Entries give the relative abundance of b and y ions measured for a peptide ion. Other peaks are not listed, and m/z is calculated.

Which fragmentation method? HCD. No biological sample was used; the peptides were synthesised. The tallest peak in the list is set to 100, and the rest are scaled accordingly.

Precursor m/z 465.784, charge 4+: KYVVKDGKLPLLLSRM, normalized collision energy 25
150.0583 1.9 "y1"
253.6414 17.0 "y4²⁺"
292.1656 1.9 "b2"
310.1834 9.4 "y5²⁺"
367.2158 1.9 "b6²⁺"
376.8974 9.4 "b10³⁺"
391.2340 3.8 "b3"
393.1915 52.8 "y3"
414.5921 35.8 "b11³⁺"
415.2519 15.1 "y7²⁺"
452.2867 35.8 "b12³⁺"
489.9814 5.7 "b13³⁺"
490.3024 15.1 "b4"
506.2755 100.0 "y4"
516.3160 5.7 "b9²⁺"
523.6567 3.8 "y14³⁺"
564.3521 3.8 "y10²⁺"
564.8424 7.6 "b10²⁺"
578.0112 17.0 "y15³⁺"
619.3596 41.5 "y5"
621.3845 39.6 "b11²⁺"
677.9265 26.4 "b12²⁺"
732.4437 1.9 "y6"
829.4964 5.7 "y7"

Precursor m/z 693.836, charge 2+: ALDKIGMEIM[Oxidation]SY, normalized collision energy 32
182.0812 72.0 "y1"
185.1284 28.0 "b2"
269.1132 99.0 "y2"
300.1554 14.0 "b3"
416.1486 41.0 "y3"
428.2504 21.0 "b4"
429.7231 11.0 "b8²⁺"
486.2652 3.0 "b9²⁺"
529.2327 5.0 "y4"
541.3344 46.0 "b5"
598.3559 15.0 "b6"
729.3964 24.0 "b7"
858.4390 100.0 "b8"
971.5230 54.0 "b9"
1087.5162 6.0 "y9"
1118.5585 14.0 "b10"
1202.5432 16.0 "y10"
1205.5905 3.0 "b11"

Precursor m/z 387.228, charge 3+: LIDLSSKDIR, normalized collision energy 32
175.1190 11.0 "y1"
227.1754 3.0 "b2"
266.1661 2.0 "y4²⁺"
288.2030 100.0 "y2"
309.6821 5.0 "y5²⁺"
342.2024 3.0 "b3"
353.1981 20.0 "y6²⁺"
403.2299 11.0 "y3"
409.7402 12.0 "y7²⁺"
467.2536 15.0 "y8²⁺"
523.7957 5.0 "y9²⁺"
531.3250 5.0 "y4"
618.3569 22.0 "y5"
705.3890 56.0 "y6"
818.4730 12.0 "y7"
933.5000 11.0 "y8"

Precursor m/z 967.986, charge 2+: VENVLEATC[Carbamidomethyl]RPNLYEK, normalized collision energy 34
147.1128 24.0 "y1"
229.1183 34.0 "b2"
276.1554 12.0 "y2"
343.1612 100.0 "b3"
439.2187 19.0 "y3"
442.2296 25.0 "b4"
747.3745 13.0 "y12²⁺"
763.3985 8.0 "y6"
853.9302 13.0 "y14²⁺"
1079.5303 18.0 "y8"
1172.5729 11.0 "b10"
1180.5779 28.0 "y9"
1251.6150 45.0 "y10"
1380.6576 67.0 "y11"
1493.7417 67.0 "y12"

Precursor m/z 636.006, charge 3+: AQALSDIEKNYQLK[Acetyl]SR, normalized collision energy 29
136.0737 3.0 "Imm-Y"
175.1190 3.0 "y1"
200.1030 59.0 "b2"
262.1510 7.0 "y2"
271.1401 34.0 "b3"
384.2242 3.0 "b4"
432.2565 9.0 "y3"
539.8038 8.0 "y8²⁺"
545.3406 13.0 "y4"
604.3251 7.0 "y9²⁺"
660.8671 12.0 "y10²⁺"
673.3992 12.0 "y5"
718.3806 12.0 "y11²⁺"
761.8967 52.0 "y12²⁺"
818.4387 37.0 "y13²⁺"
836.4625 13.0 "y6"
853.9572 100.0 "y14²⁺"
950.5054 21.0 "y7"
1070.5476 1.0 "b10"
1078.6003 9.0 "y8"
1207.6429 7.0 "y9"
1320.7271 1.0 "y10"

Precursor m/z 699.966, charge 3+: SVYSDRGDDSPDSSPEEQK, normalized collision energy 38
147.1128 31.0 "y1"
187.1077 51.0 "b2"
275.1714 29.0 "y2"
315.6583 8.0 "y5²⁺"
404.2140 25.0 "y3"
508.7302 9.0 "y9²⁺"
533.2566 10.0 "y4"
630.3093 100.0 "y5"
717.3414 37.0 "y6"
804.3734 39.0 "y7"
874.8639 7.0 "y16²⁺"
880.3795 6.0 "b8"
919.4003 45.0 "y8"
956.3956 23.0 "y17²⁺"
995.4065 57.0 "b9"
1016.4531 22.0 "y9"
1082.4385 34.0 "b10"
1103.4851 7.0 "y10"

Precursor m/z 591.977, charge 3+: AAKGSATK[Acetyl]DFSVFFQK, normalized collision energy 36
143.0815 8.0 "b2"
147.1128 42.0 "y1"
271.1765 4.0 "b3"
275.1714 28.0 "y2"
328.1979 8.0 "b4"
415.2299 14.0 "b5"
422.2398 55.0 "y3"
486.2671 27.0 "b6"
569.3082 100.0 "y4"
587.3148 21.0 "b7"
668.3766 39.0 "y5"
755.4086 65.0 "y6"
757.4203 18.0 "b8"
872.4472 40.0 "b9"
902.4771 29.0 "y7"
1017.5040 32.0 "y8"